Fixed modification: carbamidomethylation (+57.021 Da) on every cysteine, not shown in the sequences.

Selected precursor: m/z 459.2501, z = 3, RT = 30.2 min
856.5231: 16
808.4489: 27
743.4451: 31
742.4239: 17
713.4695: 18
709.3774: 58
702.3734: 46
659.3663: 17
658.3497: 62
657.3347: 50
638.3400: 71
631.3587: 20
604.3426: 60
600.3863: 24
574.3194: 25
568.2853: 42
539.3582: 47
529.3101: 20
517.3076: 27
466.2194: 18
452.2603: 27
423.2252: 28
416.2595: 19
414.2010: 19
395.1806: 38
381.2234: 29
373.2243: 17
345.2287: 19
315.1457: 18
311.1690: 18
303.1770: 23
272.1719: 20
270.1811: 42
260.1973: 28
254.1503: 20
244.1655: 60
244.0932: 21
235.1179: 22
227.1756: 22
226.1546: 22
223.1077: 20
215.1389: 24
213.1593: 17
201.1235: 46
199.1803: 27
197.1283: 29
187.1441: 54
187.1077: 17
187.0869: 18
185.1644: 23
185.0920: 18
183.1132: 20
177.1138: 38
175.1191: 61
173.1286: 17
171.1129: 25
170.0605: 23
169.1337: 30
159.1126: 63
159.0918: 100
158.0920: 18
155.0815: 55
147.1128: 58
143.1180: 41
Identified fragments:
- 147.1128: y1 +K
- 244.1655: y2 +P
- 381.2234: y3 +H
- 452.2603: y4 +A
- 638.3400: y5 +W
- 709.3774: y6 +A
- 808.4489: y7 +V
- 155.0815: b2 +GP
- 254.1503: b3 +V
- 568.2853: b5 +WQ
- 226.1546: a3
- 395.1806: internal WAH
- 466.2194: internal AWAH
- 159.0918: imm(W)
Potential peptides:
  GPVWQVAWAHPK (very high, 99%)
Modified residues: none
Calculated monoisotopic mass: 1374.7197 Da
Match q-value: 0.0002
Species: Arabidopsis thaliana
Residues whose order the peaks leave open: G1-P2, W4-Q5
Another precursor seems to contribute: TNENAMISTLAGR/3 at m/z 459.90, with y1 175.1191, y3 303.1770, y4 416.2595, y5 517.3076, y6 604.3426

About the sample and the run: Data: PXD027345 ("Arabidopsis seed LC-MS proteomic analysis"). Sample organism: Arabidopsis thaliana. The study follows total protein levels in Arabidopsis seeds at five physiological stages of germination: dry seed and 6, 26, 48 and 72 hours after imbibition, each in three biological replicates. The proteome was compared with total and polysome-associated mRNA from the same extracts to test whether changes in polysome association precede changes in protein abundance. Experimental condition: strain: Columbia-0; material: germinating seeds; genotype: wild type; extract: total protein, chloroform/methanol precipitation, tryptic digest. Protein cleavage by trypsin. The instrument in this experiment was Q Exactive HF; ions were fragmented by HCD.